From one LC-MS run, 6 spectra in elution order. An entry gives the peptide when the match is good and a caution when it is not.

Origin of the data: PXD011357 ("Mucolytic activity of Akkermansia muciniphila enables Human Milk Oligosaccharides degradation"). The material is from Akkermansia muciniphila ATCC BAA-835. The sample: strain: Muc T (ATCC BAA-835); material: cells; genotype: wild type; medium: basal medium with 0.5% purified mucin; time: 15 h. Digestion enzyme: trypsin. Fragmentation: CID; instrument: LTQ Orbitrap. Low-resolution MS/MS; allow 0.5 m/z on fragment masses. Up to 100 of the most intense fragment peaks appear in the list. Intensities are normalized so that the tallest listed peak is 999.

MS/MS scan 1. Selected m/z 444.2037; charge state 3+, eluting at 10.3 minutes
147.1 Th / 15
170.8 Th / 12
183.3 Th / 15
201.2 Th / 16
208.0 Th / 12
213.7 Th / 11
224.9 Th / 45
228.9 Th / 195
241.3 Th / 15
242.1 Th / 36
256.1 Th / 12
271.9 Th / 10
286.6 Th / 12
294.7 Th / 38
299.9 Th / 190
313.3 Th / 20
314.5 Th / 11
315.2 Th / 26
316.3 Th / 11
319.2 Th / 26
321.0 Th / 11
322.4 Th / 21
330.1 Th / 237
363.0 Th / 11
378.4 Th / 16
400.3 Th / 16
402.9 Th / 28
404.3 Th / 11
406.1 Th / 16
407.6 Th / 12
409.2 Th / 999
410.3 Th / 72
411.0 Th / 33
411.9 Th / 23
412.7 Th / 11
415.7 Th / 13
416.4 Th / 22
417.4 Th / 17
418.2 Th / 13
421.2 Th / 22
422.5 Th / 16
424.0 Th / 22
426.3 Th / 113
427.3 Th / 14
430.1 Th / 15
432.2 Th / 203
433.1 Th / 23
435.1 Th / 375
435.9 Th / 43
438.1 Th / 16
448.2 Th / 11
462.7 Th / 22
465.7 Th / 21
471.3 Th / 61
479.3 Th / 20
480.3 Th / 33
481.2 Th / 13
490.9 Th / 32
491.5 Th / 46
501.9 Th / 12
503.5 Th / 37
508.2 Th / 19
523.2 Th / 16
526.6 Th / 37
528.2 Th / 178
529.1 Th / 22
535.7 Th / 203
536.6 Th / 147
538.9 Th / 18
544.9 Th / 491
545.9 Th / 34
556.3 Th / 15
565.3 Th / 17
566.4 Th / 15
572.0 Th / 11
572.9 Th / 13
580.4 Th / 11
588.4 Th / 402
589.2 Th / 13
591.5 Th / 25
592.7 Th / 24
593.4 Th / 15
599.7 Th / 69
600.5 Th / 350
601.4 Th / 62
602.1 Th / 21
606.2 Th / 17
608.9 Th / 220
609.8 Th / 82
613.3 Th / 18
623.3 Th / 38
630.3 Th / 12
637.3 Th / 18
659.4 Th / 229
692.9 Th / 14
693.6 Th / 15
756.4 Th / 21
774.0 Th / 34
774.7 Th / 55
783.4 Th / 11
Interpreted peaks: none made
ID: unidentified
Measured neutral mass: 1329.589 Da

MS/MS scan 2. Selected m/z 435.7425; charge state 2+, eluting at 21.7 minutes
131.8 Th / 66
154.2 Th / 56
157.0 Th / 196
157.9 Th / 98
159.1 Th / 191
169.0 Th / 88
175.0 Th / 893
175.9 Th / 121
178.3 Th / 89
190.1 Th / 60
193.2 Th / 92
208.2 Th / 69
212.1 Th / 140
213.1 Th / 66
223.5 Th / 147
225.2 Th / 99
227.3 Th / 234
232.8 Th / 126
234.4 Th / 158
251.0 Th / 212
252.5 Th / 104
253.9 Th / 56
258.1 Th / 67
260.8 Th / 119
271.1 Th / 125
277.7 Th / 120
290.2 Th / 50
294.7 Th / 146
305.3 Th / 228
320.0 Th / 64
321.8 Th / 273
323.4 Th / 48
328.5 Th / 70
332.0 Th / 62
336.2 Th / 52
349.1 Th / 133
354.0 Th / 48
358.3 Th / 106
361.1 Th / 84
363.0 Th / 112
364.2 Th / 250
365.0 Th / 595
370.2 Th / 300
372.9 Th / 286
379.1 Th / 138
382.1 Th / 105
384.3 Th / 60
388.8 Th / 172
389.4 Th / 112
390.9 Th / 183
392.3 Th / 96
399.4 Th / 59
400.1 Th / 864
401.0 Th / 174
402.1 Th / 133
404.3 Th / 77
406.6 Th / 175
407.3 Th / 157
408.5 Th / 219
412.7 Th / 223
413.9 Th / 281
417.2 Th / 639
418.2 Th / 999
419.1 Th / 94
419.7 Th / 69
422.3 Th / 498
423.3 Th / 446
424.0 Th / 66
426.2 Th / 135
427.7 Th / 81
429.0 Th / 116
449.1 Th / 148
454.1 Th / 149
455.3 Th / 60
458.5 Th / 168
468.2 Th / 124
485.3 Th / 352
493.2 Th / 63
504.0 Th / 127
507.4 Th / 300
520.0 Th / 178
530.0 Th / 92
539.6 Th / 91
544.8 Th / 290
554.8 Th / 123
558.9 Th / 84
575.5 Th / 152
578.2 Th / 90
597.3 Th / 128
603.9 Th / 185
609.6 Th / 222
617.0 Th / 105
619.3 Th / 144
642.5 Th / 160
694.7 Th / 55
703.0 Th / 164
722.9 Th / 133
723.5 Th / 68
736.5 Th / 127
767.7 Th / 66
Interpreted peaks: none made
ID: not identified
Measured neutral mass: 869.470 Da

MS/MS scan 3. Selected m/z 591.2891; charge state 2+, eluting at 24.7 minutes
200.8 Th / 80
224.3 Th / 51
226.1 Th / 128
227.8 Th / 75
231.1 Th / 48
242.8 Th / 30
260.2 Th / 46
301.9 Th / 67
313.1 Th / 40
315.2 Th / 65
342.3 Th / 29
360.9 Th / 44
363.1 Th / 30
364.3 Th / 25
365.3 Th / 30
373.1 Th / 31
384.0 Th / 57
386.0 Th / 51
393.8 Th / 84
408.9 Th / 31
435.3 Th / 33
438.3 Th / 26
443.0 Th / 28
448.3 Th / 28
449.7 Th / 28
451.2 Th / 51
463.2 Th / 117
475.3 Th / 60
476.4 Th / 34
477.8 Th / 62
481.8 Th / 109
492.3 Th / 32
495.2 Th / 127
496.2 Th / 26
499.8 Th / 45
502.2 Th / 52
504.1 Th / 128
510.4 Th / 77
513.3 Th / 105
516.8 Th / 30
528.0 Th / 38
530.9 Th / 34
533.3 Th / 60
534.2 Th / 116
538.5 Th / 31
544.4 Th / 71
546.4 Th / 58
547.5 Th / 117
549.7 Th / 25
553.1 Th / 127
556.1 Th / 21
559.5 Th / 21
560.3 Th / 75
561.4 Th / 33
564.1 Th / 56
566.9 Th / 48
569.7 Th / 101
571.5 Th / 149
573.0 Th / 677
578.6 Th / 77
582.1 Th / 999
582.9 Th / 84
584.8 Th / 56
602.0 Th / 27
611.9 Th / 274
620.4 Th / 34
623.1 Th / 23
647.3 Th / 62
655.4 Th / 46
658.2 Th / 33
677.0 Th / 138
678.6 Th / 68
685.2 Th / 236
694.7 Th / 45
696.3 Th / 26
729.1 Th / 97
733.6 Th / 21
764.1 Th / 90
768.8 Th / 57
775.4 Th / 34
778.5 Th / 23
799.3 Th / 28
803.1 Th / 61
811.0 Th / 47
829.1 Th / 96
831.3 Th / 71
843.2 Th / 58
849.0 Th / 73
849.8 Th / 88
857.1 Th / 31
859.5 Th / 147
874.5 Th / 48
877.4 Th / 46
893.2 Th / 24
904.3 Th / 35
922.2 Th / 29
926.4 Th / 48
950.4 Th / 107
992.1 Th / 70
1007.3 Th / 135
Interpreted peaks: none made
ID: unassigned
Measured neutral mass: 1180.564 Da

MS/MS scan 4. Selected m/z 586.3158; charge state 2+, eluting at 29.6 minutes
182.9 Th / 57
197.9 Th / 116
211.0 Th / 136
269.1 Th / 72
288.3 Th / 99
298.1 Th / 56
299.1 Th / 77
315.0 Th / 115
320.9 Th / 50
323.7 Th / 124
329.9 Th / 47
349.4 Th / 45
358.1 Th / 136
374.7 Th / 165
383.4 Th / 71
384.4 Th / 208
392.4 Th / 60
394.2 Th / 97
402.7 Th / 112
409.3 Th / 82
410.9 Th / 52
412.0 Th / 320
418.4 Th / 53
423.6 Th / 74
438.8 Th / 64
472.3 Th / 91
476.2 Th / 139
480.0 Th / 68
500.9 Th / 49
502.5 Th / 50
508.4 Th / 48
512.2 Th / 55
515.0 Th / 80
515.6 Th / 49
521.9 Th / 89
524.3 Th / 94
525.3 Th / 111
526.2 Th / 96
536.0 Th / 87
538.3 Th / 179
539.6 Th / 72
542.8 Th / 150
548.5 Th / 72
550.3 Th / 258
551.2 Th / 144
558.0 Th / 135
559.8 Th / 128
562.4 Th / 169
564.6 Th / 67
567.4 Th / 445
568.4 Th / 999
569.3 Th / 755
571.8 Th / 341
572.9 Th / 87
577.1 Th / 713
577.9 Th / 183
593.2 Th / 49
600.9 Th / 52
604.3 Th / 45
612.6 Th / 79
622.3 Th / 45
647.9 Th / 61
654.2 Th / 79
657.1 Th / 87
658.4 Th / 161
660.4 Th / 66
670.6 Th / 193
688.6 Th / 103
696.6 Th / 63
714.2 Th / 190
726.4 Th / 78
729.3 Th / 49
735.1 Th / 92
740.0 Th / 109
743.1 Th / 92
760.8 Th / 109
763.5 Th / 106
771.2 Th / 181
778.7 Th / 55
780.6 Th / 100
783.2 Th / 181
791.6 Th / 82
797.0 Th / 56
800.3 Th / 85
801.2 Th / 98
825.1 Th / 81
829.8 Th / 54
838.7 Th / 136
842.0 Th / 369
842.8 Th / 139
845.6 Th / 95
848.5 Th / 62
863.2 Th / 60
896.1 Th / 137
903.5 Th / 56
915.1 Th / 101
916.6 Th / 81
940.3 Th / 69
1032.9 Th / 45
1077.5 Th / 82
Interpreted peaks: y(4) = 476.2, b(7) = 825.1, y(3)-NH3 = 329.9
ID: RHSTITEATR - 25%; alternatively other - 75%
Measured neutral mass: 1170.617 Da

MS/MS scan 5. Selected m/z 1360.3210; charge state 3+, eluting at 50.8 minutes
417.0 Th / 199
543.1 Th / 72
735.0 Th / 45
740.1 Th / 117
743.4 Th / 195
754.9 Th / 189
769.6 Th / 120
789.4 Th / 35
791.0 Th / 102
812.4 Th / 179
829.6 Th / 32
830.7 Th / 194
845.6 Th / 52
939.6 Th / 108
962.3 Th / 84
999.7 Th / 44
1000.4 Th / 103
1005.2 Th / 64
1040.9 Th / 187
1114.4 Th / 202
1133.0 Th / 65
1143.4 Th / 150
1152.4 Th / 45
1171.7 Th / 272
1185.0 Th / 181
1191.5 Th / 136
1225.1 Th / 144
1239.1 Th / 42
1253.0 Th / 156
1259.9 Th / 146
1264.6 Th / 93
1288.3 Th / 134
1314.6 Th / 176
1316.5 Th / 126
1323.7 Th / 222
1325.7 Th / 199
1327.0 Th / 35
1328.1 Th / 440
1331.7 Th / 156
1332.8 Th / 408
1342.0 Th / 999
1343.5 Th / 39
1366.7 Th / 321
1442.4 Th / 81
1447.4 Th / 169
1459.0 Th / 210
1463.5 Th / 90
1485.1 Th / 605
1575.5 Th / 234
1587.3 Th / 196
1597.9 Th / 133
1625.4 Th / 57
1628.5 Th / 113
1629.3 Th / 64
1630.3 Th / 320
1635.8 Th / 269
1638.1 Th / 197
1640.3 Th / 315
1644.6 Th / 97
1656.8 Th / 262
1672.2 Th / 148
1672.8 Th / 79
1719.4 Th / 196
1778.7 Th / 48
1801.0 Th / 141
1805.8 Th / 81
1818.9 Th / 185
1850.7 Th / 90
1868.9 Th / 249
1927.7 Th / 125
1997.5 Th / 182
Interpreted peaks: none made
ID: no reliable match
Measured neutral mass: 4077.941 Da

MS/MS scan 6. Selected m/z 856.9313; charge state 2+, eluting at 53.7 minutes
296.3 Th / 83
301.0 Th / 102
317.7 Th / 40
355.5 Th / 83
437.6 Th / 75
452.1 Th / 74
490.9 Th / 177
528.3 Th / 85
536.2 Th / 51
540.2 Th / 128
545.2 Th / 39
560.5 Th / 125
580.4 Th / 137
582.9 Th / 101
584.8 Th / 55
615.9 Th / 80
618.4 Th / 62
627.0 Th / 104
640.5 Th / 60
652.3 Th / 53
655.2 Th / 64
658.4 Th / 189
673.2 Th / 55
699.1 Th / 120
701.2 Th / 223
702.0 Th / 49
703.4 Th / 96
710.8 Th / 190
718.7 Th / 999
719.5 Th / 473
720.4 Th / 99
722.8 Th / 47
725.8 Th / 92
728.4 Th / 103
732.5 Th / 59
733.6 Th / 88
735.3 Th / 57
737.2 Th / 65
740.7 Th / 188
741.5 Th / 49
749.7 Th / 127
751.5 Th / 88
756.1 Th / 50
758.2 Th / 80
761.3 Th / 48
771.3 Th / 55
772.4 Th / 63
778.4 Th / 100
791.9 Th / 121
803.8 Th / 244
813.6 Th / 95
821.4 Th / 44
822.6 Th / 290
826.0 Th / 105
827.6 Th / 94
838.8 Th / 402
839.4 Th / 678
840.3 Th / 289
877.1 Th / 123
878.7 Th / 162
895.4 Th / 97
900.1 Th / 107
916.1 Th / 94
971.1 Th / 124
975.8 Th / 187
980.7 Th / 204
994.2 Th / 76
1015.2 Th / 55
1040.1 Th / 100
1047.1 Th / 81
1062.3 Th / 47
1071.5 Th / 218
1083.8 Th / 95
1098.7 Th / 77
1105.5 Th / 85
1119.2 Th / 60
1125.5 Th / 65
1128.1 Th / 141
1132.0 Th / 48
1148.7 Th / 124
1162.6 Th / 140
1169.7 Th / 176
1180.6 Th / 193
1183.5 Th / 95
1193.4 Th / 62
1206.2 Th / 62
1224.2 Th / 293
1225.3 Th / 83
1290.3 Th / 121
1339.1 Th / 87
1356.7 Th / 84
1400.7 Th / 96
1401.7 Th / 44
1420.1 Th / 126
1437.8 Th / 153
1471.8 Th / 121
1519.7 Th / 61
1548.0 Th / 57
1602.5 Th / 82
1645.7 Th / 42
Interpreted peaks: y(4) = 536.2, y(12)++ = 718.7, b(6) = 673.2, b(6)-H2O = 655.2
ID: EFPDPSDIIYLEFK - 35%; alternatively other - 65%
Measured neutral mass: 1711.848 Da